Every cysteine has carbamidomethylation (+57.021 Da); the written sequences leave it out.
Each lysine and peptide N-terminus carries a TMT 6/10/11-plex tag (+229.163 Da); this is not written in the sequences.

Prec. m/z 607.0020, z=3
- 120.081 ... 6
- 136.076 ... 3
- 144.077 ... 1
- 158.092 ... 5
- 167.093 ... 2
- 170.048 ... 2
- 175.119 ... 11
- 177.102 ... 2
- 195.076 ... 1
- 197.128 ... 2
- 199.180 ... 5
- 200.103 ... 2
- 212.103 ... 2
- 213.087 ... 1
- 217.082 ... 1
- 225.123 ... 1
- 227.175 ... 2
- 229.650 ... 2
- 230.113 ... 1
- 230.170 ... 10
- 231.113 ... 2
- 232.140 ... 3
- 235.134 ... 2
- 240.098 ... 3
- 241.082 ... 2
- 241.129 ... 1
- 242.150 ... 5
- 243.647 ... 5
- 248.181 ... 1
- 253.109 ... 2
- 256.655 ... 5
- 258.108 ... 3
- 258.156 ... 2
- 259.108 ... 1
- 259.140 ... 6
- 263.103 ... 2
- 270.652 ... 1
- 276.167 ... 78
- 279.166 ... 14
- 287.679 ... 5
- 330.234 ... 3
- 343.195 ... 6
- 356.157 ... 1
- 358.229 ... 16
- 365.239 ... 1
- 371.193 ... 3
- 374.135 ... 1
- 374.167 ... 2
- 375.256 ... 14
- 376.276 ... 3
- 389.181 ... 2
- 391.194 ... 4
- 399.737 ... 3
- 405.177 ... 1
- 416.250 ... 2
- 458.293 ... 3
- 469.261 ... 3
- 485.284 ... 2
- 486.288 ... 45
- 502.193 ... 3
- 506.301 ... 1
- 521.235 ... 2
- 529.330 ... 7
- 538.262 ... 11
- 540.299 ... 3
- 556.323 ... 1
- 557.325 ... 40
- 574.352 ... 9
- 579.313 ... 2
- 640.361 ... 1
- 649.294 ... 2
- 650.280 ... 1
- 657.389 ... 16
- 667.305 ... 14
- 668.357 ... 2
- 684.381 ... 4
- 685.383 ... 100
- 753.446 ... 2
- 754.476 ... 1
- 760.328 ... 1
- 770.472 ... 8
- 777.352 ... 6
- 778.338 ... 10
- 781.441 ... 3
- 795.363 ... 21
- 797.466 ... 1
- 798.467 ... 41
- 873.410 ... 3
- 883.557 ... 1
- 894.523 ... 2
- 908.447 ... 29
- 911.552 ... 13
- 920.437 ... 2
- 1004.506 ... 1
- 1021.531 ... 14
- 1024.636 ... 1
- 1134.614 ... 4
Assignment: QQAQILLQEFDTR
Probability correct: 99%
Other possibilities: -
Mods: only the fixed ones
Formula: C77[13C]4H132N21[15N]O25
Intensity explained: 82%
Bonds covered: 12 of 12
Precursor neutral mass: 1817.984 Da
Order not shown by the fragments: none
What each peak is: 120.08 = immonium F; 158.09 = y1-NH3; 175.12 = y1; 199.18 = int(IL-CO); 200.10 = int(QA); 217.08 = int(DT); 227.18 = int(IL); 230.11 = int(QE-CO); 230.17 = cleaved tag; 240.10 = int(QE-H2O); 242.15 = int(QI); 258.11 = int(QE); 258.16 = y2-H2O; 259.14 = y2-NH3; 263.10 = int(FD); 276.17 = y2; 330.23 = a1; 358.23 = b1; 371.19 = int(LQE); 374.17 = y3-NH3; 389.18 = y6-H2O++; 391.19 = y3; 405.18 = int(QEF); 458.29 = a2; 469.26 = b2-NH3; 486.29 = b2; 521.24 = y4-NH3; 529.33 = a3; 538.26 = y4; 540.30 = b3-NH3; 557.33 = b3; 649.29 = y5-H2O; 650.28 = y5-NH3; 657.39 = a4; 667.31 = y5; 668.36 = b4-NH3; 685.38 = b4; 770.47 = a5; 777.35 = y6-H2O; 778.34 = y6-NH3; 781.44 = b5-NH3; 795.36 = y6; 798.47 = b5; 883.56 = a6; 894.52 = b6-NH3; 908.45 = y7; 911.55 = b6; 1004.51 = y8-NH3; 1021.53 = y8; 1024.64 = b7; 1134.61 = y9

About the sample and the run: The sample comes from Rattus norvegicus. Experimental condition: material: whole brain. Digestion protease: trypsin. Run on Orbitrap Fusion, fragmented with HCD.